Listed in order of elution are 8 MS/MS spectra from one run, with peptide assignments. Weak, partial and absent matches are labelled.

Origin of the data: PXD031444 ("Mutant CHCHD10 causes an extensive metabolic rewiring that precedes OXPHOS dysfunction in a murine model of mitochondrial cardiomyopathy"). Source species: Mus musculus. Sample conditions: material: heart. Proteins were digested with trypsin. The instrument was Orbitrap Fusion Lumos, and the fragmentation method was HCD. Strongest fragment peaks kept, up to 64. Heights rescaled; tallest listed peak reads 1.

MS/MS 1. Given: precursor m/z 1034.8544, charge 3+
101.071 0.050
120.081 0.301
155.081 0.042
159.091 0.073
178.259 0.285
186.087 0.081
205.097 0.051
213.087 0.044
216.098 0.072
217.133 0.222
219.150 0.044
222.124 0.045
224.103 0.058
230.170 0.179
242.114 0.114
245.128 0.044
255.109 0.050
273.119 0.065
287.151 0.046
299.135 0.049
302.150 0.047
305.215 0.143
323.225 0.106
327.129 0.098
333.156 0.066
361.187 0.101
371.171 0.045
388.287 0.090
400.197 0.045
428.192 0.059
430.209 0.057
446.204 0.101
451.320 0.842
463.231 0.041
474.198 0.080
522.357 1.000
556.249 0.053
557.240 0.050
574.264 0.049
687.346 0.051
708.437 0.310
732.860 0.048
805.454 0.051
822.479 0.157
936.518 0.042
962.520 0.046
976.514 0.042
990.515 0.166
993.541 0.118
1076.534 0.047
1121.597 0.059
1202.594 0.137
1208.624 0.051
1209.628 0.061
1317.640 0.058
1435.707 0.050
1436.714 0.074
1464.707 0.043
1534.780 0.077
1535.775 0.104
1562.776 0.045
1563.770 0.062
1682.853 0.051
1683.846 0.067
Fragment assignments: 451.320 = y1, 522.357 = y2, 708.437 = y3, 822.479 = y4, 936.518 = y5, 993.541 = y6, 1121.597 = y8, 1208.624 = y9, 242.114 = b3, 446.204 = b5, 574.264 = b6, 687.346 = b7, 990.515 = b9, 1202.594 = b11, 1562.776 = b14, 805.454 = y4-NH3, 976.514 = y6-NH3, 224.103 = b3-H2O, 371.171 = b4-H2O, 428.192 = b5-H2O, 556.249 = b6-H2O, 557.240 = b6-NH3, 962.520 = a9, 1534.780 = a14, 155.081 = GP internal, 186.087 = GQ internal, 205.097 = FG internal, 213.087 = PD internal, 216.098 = QS internal, 217.133 = PF-CO internal, 245.128 = PF internal, 255.109 = GQS-H2O internal, 273.119 = GQS internal, 302.150 = GPF internal, 327.129 = PDN internal, 333.156 = FGQ internal, 361.187 = NFV internal, 430.209 = PFGQ internal, 474.198 = PDNF internal, 101.071 = immonium Q, 120.081 = immonium F, 159.091 = immonium W, 305.215 = intact tag, 1209.628 = y9 iso1, 1535.775 = a14 iso1, 1563.770 = b14 iso1
Best match: SGPFGQIFRPDNFVFGQSGAGNNWAK(tmtpro) (near certain, 99%)

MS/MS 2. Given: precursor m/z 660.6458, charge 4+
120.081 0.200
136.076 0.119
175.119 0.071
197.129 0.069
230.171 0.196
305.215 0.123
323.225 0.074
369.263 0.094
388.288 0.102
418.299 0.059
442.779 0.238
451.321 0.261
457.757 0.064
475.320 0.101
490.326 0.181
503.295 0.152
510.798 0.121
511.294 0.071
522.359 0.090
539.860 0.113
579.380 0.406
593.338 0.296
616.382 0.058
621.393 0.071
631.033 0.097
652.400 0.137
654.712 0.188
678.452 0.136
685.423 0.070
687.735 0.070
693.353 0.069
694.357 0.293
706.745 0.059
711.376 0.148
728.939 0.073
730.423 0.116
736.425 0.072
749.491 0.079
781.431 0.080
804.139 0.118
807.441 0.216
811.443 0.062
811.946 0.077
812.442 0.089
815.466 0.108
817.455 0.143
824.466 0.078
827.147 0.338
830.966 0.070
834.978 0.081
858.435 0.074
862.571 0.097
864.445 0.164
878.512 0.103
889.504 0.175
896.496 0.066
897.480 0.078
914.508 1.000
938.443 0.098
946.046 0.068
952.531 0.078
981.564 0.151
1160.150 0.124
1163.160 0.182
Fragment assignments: 451.321 = y1, 522.359 = y2, 579.380 = y3, 678.452 = y4, 749.491 = y5, 862.571 = y6, 781.431 = y12^2, 830.966 = y13^2, 369.263 = b1^2, 490.326 = b3^2, 539.860 = b4^2, 621.393 = b5^2, 685.423 = b6^2, 728.939 = b7^2, 889.504 = b10^2, 946.046 = b11^2, 981.564 = b12^2, 136.076 = immonium Y, 305.215 = intact tag
Best match: (tmtpro)-K(tmtpro)LEVYQSIADLAVGAK(tmtpro) with a sodium ion in place of a proton (+21.982 Da) (unlocalised) (very likely, 90%)

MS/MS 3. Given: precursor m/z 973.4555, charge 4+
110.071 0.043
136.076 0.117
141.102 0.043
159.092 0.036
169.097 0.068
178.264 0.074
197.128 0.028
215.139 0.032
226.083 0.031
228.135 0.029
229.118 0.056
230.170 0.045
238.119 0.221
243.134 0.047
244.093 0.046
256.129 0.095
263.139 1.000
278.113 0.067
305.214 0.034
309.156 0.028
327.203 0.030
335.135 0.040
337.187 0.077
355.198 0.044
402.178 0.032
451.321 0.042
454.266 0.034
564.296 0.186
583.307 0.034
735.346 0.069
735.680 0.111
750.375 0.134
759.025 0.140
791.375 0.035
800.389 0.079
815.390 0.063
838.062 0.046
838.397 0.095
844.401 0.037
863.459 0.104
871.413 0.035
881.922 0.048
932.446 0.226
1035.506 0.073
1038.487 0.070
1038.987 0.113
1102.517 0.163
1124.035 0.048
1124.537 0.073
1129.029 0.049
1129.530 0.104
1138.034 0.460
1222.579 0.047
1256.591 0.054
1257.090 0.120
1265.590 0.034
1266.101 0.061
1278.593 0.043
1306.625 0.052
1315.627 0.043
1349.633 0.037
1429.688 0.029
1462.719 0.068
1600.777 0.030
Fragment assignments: 263.139 = y2, 564.296 = b3, 750.375 = b4, 863.459 = b5, 1035.506 = b7, 1278.593 = b9, 1349.633 = b10, 1462.719 = b11, 800.389 = b12^2, 881.922 = b13^2, 238.119 = PAS-H2O internal, 256.129 = PAS internal, 335.135 = NYG internal, 355.198 = PASV internal, 454.266 = PASVV internal, 583.307 = PASVVE internal, 110.071 = immonium H, 136.076 = immonium Y, 159.092 = immonium W, 305.214 = intact tag
Best match: (tmtpro)-GSDWLGDQDAIHYMTEQAPASVVELENYGM(ox)PF (toss-up, 45%); or (tmtpro)-GSDWLGDQDAIHYM(ox)TEQAPASVVELENYGMPF (toss-up, 40%); or (tmtpro)-GSDWLGDQDAIHYMTEQAP(ox)ASVVELENYGMPF (long shot, 5%)
The doubt is over which residue is modified.

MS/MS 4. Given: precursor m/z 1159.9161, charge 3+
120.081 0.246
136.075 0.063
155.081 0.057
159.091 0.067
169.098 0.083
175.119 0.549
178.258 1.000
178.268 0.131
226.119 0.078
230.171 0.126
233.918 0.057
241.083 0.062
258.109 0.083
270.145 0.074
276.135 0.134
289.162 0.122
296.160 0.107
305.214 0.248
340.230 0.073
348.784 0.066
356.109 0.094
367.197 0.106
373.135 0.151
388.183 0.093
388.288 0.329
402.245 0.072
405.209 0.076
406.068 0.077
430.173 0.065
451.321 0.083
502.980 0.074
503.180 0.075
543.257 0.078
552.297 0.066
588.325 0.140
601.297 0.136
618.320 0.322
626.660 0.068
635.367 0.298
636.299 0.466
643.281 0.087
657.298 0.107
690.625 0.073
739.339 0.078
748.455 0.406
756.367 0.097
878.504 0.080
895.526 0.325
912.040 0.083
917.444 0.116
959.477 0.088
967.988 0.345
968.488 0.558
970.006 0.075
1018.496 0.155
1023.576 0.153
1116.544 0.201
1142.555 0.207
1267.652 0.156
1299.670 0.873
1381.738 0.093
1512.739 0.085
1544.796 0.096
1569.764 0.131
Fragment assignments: 175.119 = y1, 289.162 = y3, 402.245 = y4, 588.325 = y5, 917.444 = y8, 1018.496 = y9, 1299.670 = y12, 756.367 = y14^2, 967.988 = y19^2, 635.367 = b3, 748.455 = b4, 895.526 = b5, 1023.576 = b6, 1267.652 = b8, 959.477 = y19-NH3^2, 878.504 = b5-NH3, 226.119 = AGP internal, 270.145 = PTA internal, 296.160 = PPT internal, 367.197 = PPTA internal, 373.135 = QED internal, 120.081 = immonium F, 136.075 = immonium Y, 159.091 = immonium W, 305.214 = intact tag, 968.488 = y19^2 iso1
Best match: K(tmtpro)SDLFQEDLYPPTAGPDPALTAEEWLGGR (likely, 65%); or (tmtpro)-KSDLFQEDLYPPTAGPDPALTAEEWLGGR (long shot, 25%)
The doubt is over which residue is modified.

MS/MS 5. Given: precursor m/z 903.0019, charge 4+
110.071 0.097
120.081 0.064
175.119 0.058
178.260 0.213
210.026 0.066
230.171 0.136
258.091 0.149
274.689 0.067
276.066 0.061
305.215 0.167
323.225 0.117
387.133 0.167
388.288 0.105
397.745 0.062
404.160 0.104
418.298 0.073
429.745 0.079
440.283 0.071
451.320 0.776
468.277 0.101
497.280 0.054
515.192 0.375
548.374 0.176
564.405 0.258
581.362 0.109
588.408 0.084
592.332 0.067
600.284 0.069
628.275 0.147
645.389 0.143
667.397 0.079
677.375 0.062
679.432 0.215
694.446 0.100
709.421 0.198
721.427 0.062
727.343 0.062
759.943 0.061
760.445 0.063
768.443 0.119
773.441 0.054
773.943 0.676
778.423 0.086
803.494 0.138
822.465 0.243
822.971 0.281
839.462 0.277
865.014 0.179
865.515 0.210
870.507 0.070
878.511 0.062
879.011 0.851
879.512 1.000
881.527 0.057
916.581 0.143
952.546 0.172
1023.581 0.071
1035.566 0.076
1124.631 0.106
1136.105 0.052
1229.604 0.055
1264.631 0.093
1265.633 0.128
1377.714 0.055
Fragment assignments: 451.320 = y1, 667.397 = y3, 768.443 = y4, 881.527 = y5, 721.427 = b4, 429.745 = b5^2, 110.071 = immonium H, 120.081 = immonium F, 305.215 = intact tag
Best match: (tmtpro)-VIGM(ox)HYFSPVDK(tmtpro)MQ(deam)LLEIITTDK(tmtpro) picked at isotope +1 (toss-up, 40%); or (tmtpro)-VIGM(ox)HYFSPVDK(tmtpro)MQLLEIITTDK(tmtpro) picked at isotope +2 (long shot, 30%)
The extra dalton could be deamidation or an isotope peak.

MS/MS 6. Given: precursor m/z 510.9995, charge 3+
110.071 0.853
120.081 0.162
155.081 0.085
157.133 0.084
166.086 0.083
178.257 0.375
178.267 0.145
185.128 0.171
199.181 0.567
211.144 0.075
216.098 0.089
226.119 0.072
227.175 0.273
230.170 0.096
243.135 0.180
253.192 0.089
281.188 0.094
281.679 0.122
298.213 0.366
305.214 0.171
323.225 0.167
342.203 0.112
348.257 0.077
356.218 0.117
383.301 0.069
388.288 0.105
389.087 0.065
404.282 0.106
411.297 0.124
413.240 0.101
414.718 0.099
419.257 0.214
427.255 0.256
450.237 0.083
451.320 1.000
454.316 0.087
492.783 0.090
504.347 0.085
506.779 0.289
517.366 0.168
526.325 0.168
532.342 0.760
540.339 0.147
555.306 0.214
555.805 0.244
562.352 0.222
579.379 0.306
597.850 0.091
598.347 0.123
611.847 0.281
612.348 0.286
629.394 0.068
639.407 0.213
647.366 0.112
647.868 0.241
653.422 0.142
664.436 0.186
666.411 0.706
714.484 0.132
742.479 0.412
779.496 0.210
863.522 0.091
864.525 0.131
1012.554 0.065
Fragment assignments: 451.320 = y1, 579.379 = y2, 666.411 = y3, 779.496 = y4, 227.175 = b2, 298.213 = b3, 411.297 = b4, 653.422 = b6, 562.352 = y2-NH3, 281.679 = y2-NH3^2, 199.181 = a2, 383.301 = a4, 342.203 = LEV internal, 356.218 = LLE internal, 427.255 = ALLE internal, 305.214 = intact tag
Best match: LIALLEVLSQK(tmtpro) (near certain, 99%)

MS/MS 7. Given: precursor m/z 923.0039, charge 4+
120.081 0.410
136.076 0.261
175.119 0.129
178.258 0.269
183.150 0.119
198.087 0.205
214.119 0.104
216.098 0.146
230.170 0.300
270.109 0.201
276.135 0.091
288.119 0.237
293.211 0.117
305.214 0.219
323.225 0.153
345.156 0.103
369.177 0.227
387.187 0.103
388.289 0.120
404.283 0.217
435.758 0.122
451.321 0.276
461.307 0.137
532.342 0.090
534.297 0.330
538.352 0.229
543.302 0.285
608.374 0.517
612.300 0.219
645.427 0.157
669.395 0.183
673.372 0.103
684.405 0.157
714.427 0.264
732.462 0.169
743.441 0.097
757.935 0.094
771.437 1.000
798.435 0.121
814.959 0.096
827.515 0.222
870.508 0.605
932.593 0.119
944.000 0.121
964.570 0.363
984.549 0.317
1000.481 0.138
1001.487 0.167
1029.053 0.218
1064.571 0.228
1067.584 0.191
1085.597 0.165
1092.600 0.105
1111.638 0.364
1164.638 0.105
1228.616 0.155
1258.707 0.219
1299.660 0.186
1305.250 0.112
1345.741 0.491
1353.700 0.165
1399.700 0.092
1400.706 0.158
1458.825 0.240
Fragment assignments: 451.321 = y1, 538.352 = y2, 669.395 = y3, 798.435 = y4, 684.405 = y6^2, 757.935 = y7^2, 814.959 = y8^2, 944.000 = y10^2, 1029.053 = y12^2, 1064.571 = y13^2, 1164.638 = y15^2, 404.283 = b1, 461.307 = b2, 608.374 = b3, 771.437 = b4, 870.508 = b5, 984.549 = b6, 1085.597 = b7, 1067.584 = b7-H2O, 743.441 = a4, 198.087 = NT-H2O internal, 214.119 = VN internal, 216.098 = NT internal, 276.135 = FQ internal, 120.081 = immonium F, 136.076 = immonium Y, 305.214 = intact tag
Best match: (tmtpro)-VGFYVNTFQSIAGLEENFHK(tmtpro)EMSK(tmtpro) picked at isotope +1 (near certain, 98%)

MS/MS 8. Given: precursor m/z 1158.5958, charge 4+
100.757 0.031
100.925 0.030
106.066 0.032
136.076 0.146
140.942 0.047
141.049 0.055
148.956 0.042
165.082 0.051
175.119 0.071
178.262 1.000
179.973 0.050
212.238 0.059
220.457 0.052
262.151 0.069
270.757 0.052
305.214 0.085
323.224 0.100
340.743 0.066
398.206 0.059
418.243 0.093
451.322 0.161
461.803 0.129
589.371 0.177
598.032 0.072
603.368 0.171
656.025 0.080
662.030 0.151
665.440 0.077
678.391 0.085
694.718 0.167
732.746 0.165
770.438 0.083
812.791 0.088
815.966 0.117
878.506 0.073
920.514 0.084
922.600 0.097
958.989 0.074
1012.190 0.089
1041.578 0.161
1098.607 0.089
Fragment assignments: 175.119 = y1, 262.151 = y2, 418.243 = y4, 678.391 = y6, 878.506 = y8, 1041.578 = y9, 922.600 = b3, 461.803 = b3^2, 603.368 = b5^2, 815.966 = b9^2, 694.718 = b14^3, 812.791 = b17^3, 136.076 = immonium Y, 305.214 = intact tag
Best match: (tmtpro)-AK(tmtpro)NPWPNVDAHSGVLLQYYGMTEMNYYTVLFGVSR picked at isotope +2 (toss-up, 50%); or (tmtpro)-AK(tmtpro)NPWPN(deam)VDAHSGVLLQYYGMTEMNYYTVLFGVSR picked at isotope +1 (long shot, 30%); or (tmtpro)-AK(tmtpro)NPWPNVDAHSGVLLQYYGMTEMN(deam)YYTVLFGVSR picked at isotope +1 (long shot, 5%)
The extra dalton could be deamidation or an isotope peak.